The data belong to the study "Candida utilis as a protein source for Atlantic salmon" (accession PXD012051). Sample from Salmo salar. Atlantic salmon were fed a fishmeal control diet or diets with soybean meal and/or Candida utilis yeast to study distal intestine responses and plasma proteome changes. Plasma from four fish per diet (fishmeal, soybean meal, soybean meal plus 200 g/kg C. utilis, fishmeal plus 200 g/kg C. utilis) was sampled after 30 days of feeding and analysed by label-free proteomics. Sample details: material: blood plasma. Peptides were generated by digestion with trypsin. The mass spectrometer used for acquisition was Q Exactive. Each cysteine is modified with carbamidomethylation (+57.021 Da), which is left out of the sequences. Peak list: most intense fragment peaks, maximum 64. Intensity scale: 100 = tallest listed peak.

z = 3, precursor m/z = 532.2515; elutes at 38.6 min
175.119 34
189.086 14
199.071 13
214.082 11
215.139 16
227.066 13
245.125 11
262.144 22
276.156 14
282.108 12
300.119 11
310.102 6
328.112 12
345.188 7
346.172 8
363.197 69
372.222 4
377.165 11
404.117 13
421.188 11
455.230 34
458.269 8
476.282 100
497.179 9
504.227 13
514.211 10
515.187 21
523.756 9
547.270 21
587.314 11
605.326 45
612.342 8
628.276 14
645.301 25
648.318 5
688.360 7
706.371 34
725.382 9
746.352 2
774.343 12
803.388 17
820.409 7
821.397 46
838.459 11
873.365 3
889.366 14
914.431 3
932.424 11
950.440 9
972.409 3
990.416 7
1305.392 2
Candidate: KCDQLEDTELTSR (prob. 99%)
Monoisotopic mass: 1593.7305 Da; Backbone bonds with an ion: 7 of 12; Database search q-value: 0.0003; Protein match: A disintegrin and metalloproteinase with thrombospondin motifs 13 (adamts13, A0A1S3NJZ7); Organism: Salmo salar; Precursor neutral mass: 1593.733 Da
Fragment matches: {"y4": 476.28, "y3": 363.20, "y7": 821.40, "y5": 605.33, "y6": 706.37, "y1": 175.12, "b5": 645.30, "b4-NH3": 515.19, "y7-H2O": 803.39, "internal-LT": 215.14, "b7": 889.37, "internal-TS": 189.09, "b5-NH3": 628.28, "b6": 774.34, "y5-H2O": 587.31, "y2-NH3": 245.13, "y8-H2O": 932.42, "b4-H2O": 514.21, "y8": 950.44, "y9-NH3++": 523.76, "y4-H2O": 458.27, "y3-NH3": 346.17, "y3-H2O": 345.19, "b8": 990.42, "y6-H2O": 688.36, "b8-H2O": 972.41, "a6": 746.35}